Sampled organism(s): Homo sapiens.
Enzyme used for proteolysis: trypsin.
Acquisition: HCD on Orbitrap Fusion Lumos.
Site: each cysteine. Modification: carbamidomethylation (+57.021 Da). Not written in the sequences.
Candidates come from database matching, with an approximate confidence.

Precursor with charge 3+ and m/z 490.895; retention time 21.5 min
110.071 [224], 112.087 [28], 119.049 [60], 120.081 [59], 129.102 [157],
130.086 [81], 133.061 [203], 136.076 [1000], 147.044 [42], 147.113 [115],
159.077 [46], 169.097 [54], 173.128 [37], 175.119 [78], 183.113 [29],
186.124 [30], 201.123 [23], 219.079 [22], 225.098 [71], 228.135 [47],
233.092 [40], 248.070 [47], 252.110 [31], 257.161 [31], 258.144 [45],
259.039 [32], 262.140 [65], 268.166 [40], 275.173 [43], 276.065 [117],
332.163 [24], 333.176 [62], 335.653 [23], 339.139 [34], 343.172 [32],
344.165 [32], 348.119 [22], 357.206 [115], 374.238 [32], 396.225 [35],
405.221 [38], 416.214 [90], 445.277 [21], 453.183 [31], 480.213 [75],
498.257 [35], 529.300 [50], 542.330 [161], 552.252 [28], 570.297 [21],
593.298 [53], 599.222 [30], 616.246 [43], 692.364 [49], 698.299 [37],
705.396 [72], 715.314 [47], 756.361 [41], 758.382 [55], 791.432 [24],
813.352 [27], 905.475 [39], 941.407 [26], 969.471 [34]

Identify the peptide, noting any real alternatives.
* YNSHNVYIM[Oxidation]ADK, 0.99

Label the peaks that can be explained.
136.08 is imm(Y) | 110.07 is imm(H) | 129.10 is y1-H2O | 147.11 is y1 | 416.21 is y4-CH4SO | 130.09 is y1-NH3 | 480.21 is y4 | 225.10 is SH internal | 262.14 is y2 | 333.18 is y3 | 593.30 is y5 | 529.30 is y5-CH4SO | 692.36 is y6-CH4SO | 715.31 is b6 | 616.25 is b5 | 756.36 is y6 | 905.48 is y8-CH4SO | 339.14 is NSH internal | 969.47 is y8 | 252.11 is HN internal | 453.18 is NSHN internal | 599.22 is b5-NH3 | 332.16 is IM[Oxidation]A internal | 791.43 is y7-CH4SO | 348.12 is b3-NH3 | 219.08 is M[Oxidation]A internal